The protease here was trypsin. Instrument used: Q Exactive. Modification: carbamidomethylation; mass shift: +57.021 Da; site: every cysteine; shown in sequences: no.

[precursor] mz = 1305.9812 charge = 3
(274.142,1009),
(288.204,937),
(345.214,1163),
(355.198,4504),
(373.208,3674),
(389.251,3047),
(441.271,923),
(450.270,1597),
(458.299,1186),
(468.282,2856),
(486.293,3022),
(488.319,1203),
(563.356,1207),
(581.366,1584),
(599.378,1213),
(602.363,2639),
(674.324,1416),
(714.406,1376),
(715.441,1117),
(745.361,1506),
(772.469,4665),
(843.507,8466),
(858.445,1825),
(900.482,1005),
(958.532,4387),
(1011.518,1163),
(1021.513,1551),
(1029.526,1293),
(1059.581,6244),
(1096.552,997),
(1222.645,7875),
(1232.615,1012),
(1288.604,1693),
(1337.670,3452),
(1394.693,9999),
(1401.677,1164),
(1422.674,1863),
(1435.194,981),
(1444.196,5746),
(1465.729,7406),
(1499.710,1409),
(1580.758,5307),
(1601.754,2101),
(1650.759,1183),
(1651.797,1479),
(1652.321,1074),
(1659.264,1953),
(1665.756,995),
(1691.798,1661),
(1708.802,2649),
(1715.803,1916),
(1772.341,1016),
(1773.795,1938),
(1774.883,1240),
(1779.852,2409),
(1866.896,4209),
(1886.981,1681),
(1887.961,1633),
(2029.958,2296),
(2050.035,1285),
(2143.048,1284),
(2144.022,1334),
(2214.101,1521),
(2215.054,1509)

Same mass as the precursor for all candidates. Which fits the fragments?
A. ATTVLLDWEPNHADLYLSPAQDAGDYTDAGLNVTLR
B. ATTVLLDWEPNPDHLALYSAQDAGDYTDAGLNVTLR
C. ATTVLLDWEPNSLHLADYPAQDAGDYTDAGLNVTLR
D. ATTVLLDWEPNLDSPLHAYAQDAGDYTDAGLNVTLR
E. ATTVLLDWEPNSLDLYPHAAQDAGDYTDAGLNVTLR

Option: B; peptide: ATTVLLDWEPNPDHLALYSAQDAGDYTDAGLNVTLR. Compare the matched b and y ions: 28 for A, 34 for B, 28 for C, 28 for D and 28 for E.

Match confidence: good, 90%
Fragment ions:
b3 274.142
y2 288.204
a4 345.214
b4-H2O 355.198
b4 373.208
y3 389.251
int. VLLD 441.271
a5 458.299
b5-H2O 468.282
b5 486.293
y4 488.319
b6-H2O 581.366
b6 599.378
y5 602.363
int. PNPDHL 674.324
b7 714.406
y6 715.441
y7 772.469
y8 843.507
b8 900.482
y9 958.532
b9-H2O 1011.518
b9 1029.526
y10 1059.581
y11 1222.645
y23^2+ 1232.615
b12 1337.670
y13 1394.693
y27-H2O^2+ 1435.194
y27^2+ 1444.196
y14 1465.729
y28-H2O^2+ 1499.710
y15 1580.758
y29^2+ 1601.754
y30-NH3^2+ 1650.759
y30^2+ 1659.264
y16-NH3 1691.798
y16 1708.802
y31^2+ 1715.803
y32^2+ 1772.341
y17 1779.852
y18 1866.896
b17 1886.981
y19 2029.958
b18 2050.035
y20 2143.048